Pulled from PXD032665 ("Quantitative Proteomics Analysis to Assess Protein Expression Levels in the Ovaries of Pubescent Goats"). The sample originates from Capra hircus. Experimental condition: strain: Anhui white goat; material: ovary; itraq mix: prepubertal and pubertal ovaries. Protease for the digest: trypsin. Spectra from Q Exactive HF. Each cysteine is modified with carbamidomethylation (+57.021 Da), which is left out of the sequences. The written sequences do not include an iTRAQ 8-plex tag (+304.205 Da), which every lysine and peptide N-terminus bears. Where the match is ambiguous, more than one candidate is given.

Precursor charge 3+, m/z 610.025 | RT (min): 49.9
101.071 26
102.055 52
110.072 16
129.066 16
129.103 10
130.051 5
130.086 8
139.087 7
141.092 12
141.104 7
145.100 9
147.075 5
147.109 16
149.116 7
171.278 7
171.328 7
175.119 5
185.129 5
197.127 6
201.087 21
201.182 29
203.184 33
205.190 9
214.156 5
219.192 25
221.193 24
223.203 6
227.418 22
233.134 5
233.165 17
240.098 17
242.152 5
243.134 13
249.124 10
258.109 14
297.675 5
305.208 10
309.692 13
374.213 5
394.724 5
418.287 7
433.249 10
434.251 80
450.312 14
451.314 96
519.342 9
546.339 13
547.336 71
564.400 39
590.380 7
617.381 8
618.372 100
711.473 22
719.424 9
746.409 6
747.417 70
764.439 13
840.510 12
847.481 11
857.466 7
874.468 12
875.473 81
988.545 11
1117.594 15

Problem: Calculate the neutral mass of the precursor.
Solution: The value is 1827.053 Da, the product of (m/z − 1.00728) and 3.

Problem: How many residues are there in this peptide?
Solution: The peptide is 10 residues long.

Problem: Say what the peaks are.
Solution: {"immonium Q": 101.07, "immonium E": 102.06, "internal AE": 201.09, "internal EQ-H2O": 240.10, "internal LE": 243.13, "internal EQ": 258.11, "b1": 434.25, "y1": 451.31, "a2": 519.34, "b2": 547.34, "y2": 564.40, "a3": 590.38, "b3": 618.37, "y3": 711.47, "a4": 719.42, "b4": 747.42, "y4": 840.51, "a5": 847.48, "b5-H2O": 857.47, "b5": 875.47, "b6": 988.55, "b7": 1117.59}

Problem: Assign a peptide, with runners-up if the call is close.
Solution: {"ELAEQLEFIK": "99%"}

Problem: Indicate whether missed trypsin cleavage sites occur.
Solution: It has none.

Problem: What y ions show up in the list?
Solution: y1, y2, y3 and y4.

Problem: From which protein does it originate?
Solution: Laminin subunit beta-1 (LAMB1, A0A452G4X2), residues 1357 to 1366.